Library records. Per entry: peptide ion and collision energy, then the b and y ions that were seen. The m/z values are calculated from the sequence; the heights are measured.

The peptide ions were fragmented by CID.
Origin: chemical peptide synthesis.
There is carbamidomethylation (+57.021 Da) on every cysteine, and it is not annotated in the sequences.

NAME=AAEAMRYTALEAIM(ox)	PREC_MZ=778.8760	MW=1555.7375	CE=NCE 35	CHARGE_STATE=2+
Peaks
272.124,2% "b3"
279.137,13% "y2"
350.174,23% "y3"
474.202,4% "b5"
479.217,27% "y4"
483.229,2% "b9++"
539.771,5% "b10++"
542.279,1% "y9++"
592.301,18% "y5"
604.292,21% "b11++"
607.799,19% "y10++"
630.303,23% "b6"
639.811,100% "b12++"
643.318,3% "y11++"
663.338,17% "y6"
696.353,49% "b13++"
707.839,3% "y12++"
743.357,5% "y13++"
764.386,6% "y7"
793.366,7% "b7"
894.414,25% "b8"
927.449,5% "y8"
965.451,30% "b9"
1078.535,79% "b10"
1083.550,4% "y9"
1207.578,67% "b11"
1214.591,2% "y10"
1278.615,34% "b12"
1285.628,2% "y11"
1391.699,28% "b13"
END

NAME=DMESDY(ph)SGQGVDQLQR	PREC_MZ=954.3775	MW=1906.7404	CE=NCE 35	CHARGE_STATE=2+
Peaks
303.178,5% "y2"
376.117,3% "b3"
416.262,13% "y3"
463.149,9% "b4"
472.251,8% "y8++"
500.762,3% "y9++"
544.320,21% "y4"
659.347,100% "y5"
665.793,4% "y11++"
758.416,30% "y6"
766.823,47% "y13++"
815.437,67% "y7"
821.206,20% "b6"
831.344,30% "y14++"
896.864,19% "y15++"
908.238,27% "b7"
943.496,23% "y8"
1000.517,33% "y9"
1087.549,60% "y10"
1093.318,47% "b9"
1150.339,13% "b10"
1249.408,55% "b11"
1330.579,29% "y11"
1364.435,9% "b12"
1445.606,9% "y12"
1492.493,15% "b13"
1532.638,8% "y13"
1605.578,16% "b14"
1661.680,1% "y14"
1733.636,29% "b15"
END

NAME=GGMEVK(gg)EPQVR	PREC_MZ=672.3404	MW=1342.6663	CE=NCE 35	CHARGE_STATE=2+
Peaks
246.091,2% "b3"
274.187,3% "y2"
375.133,9% "b4"
402.246,3% "y3"
435.743,8% "y6++"
474.202,17% "b5"
485.277,16% "y7++"
499.299,100% "y4"
549.799,5% "y8++"
615.319,52% "y9++"
628.341,63% "y5"
643.830,9% "y10++"
716.340,32% "b6"
845.382,46% "b7"
870.479,63% "y6"
969.548,21% "y7"
1070.494,3% "b9"
1098.590,3% "y8"
1169.562,10% "b10"
END

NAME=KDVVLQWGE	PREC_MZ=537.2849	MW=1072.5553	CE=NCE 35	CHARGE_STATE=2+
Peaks
205.082,18% "y2"
244.129,12% "b2"
343.198,17% "b3"
391.161,70% "y3"
435.248,2% "b7++"
442.266,73% "b4"
463.758,50% "b8++"
519.220,100% "y4"
555.350,74% "b5"
632.304,57% "y5"
683.409,72% "b6"
731.372,14% "y6"
830.441,3% "y7"
869.488,41% "b7"
926.509,32% "b8"
END

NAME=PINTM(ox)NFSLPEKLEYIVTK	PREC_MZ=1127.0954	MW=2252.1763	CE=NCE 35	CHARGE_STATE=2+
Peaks
460.313,5% "y4"
623.376,15% "y5"
752.419,10% "y6"
834.381,10% "b7"
865.503,10% "y7"
897.443,5% "b15++"
921.413,5% "b8"
953.985,10% "b16++"
993.598,15% "y8"
1003.519,10% "b17++"
1022.027,35% "y17++"
1034.498,25% "b9"
1078.569,5% "y18++"
1219.693,100% "y10"
1332.777,20% "y11"
1419.809,35% "y12"
1501.772,5% "b13"
1566.878,15% "y13"
1630.815,15% "b14"
1680.921,15% "y14"
1793.878,5% "b15"
1906.962,10% "b16"
END

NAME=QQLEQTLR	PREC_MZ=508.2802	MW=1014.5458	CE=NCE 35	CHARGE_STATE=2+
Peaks
175.119,3% "y1"
257.124,1% "b2"
259.158,1% "y4++"
288.203,3% "y2"
370.208,1% "b3"
380.222,3% "y6++"
389.251,9% "y3"
444.251,1% "y7++"
499.251,100% "b4"
517.309,11% "y4"
627.310,1% "b5"
646.352,7% "y5"
728.357,1% "b6"
759.436,5% "y6"
841.441,1% "b7"
END

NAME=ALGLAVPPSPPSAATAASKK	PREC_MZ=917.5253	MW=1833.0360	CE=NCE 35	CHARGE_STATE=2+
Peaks
426.271,6% "b5"
514.790,2% "y11++"
525.340,12% "b6"
655.359,55% "y14++"
704.893,4% "y15++"
740.412,1% "y16++"
806.477,4% "b9"
825.465,1% "y18++"
882.007,1% "y19++"
1028.573,8% "y11"
1115.605,2% "y12"
1212.658,5% "y13"
1309.711,100% "y14"
1408.779,2% "y15"
END

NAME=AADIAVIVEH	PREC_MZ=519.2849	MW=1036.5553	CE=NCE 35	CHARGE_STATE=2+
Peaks
156.077,4% "y1"
258.108,20% "b3"
285.119,7% "y2"
371.193,33% "b4"
384.188,42% "y3"
442.230,54% "b5"
448.248,4% "y8++"
483.766,3% "y9++"
497.272,62% "y4"
541.298,39% "b6"
596.340,72% "y5"
654.382,40% "b7"
667.377,100% "y6"
753.451,12% "b8"
780.461,11% "y7"
882.493,5% "b9"
895.488,29% "y8"
END

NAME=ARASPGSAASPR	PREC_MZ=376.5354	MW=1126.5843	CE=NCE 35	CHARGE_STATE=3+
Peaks
175.119,5% "y1"
180.106,3% "y3++"
215.624,4% "y4++"
228.146,3% "b2"
242.137,8% "b5++"
251.143,9% "y5++"
270.648,3% "b6++"
272.172,12% "y2"
294.659,8% "y6++"
299.183,5% "b3"
314.164,16% "b7++"
349.683,76% "b8++"
359.204,57% "y3"
371.696,3% "y8++"
385.201,59% "b9++"
386.215,8% "b4"
428.717,26% "b10++"
430.241,100% "y4"
450.730,1% "y10++"
477.244,16% "b11++"
483.267,3% "b5"
501.278,7% "y5"
540.289,7% "b6"
588.310,1% "y6"
627.321,11% "b7"
698.358,4% "b8"
END